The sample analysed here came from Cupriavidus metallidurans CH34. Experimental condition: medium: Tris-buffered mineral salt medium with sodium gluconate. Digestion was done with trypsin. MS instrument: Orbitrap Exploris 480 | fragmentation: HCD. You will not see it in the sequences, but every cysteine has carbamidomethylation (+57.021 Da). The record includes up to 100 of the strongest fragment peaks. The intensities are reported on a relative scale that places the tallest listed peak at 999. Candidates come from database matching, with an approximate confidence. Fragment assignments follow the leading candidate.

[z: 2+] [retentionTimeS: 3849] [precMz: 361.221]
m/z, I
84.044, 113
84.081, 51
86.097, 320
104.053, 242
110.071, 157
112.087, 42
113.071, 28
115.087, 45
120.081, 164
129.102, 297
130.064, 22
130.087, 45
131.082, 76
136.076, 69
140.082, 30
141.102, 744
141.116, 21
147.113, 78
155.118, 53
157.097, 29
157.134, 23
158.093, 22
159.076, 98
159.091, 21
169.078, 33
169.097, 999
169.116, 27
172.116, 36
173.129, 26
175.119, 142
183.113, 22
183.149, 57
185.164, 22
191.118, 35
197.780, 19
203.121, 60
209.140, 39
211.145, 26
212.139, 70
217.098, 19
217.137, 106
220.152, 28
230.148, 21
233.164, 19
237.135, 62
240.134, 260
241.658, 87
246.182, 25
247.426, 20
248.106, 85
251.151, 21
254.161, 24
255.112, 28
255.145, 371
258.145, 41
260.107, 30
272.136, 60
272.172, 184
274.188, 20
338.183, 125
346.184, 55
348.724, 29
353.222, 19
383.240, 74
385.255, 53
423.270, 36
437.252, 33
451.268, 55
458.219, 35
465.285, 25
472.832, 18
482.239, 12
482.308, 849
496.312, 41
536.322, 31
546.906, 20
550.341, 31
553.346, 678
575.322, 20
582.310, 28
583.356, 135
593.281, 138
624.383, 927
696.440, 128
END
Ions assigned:
86.097,imm L/I
112.087,imm R-NH3
141.102,a(2)
158.093,y(1)-NH3
169.097,b(2)
175.119,y(1)
183.149,PL-CO internal
211.145,PL internal
212.139,a(3)
240.134,b(3)
241.658,y(4) 2+
254.161,y(2)-H2O
255.145,y(2)-NH3
272.172,y(2)
385.255,y(3)
465.285,y(4)-NH3
482.308,y(4)
536.322,y(5)-NH3
553.346,y(5)
624.383,y(6)
Best match: PAAPLPR
Chance of being right: 0.99
Other candidates: none
PTMs: none
Theoretical neutral mass: 720.4283 Da
Explained intensity: 62%
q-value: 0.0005
Protein match: Uncharacterized protein (Rmet_4179, Q1LFN0)
Protein positions: 3-9
Organism: Cupriavidus metallidurans
Observed mass: 720.427 Da
Residues whose order the peaks leave open: none